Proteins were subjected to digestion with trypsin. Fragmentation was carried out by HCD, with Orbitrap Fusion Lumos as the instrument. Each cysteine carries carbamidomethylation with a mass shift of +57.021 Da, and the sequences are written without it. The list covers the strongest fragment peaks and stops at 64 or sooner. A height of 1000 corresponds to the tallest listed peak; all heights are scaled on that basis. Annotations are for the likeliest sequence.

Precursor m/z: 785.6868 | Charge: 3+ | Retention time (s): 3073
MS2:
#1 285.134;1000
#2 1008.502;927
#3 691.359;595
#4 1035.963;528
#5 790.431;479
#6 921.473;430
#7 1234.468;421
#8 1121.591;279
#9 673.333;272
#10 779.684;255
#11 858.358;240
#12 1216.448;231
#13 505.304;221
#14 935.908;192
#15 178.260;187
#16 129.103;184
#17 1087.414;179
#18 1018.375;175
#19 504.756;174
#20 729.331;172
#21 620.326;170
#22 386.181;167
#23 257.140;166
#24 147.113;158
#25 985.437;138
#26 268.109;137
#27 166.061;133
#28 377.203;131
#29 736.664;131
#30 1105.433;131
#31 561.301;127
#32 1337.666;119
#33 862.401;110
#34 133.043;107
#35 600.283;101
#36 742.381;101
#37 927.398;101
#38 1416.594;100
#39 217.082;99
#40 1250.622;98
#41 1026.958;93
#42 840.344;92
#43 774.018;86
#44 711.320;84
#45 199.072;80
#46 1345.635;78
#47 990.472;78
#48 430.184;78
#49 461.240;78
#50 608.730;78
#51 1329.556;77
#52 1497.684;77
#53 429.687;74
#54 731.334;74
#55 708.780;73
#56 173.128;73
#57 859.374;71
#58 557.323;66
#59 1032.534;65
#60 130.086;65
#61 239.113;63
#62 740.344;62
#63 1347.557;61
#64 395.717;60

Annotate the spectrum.
y1: 147.113
y3: 377.203
y4: 505.304
y5: 620.326
y6: 691.359
y7: 790.431
y7++: 395.717
y8: 921.473
y8++: 461.240
y9: 1008.502
y9++: 504.756
y10: 1121.591
y10++: 561.301
y11: 1250.622
y12: 1337.666
y13: 1497.684
y16++: 935.908
y17++: 985.437
y18++: 1035.963
y19+++: 736.664
b2: 285.134
b3: 386.181
b5: 600.283
b6: 729.331
b7: 858.358
b7++: 429.687
b8: 1018.375
b9: 1105.433
b10: 1234.468
b11: 1347.557
y1-H2O: 129.103
y1-NH3: 130.086
y13-H2O++: 740.344
y16-NH3++: 927.398
y18-H2O++: 1026.958
b6-H2O: 711.320
b7-H2O: 840.344
b9-H2O: 1087.414
b10-H2O: 1216.448
b10-H2O++: 608.730
b11-H2O: 1329.556
b12-H2O: 1416.594
b12-H2O++: 708.780
b15-H2O++: 859.374
a2: 257.140
p-H2O+++: 779.684
internal SE-H2O: 199.072
internal SE: 217.082
internal HT: 239.113
C(cam) immonium: 133.043
b7++ M+1: 430.184

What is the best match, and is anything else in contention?
FHTVDEECSELSMVADKTEK, probability 0.99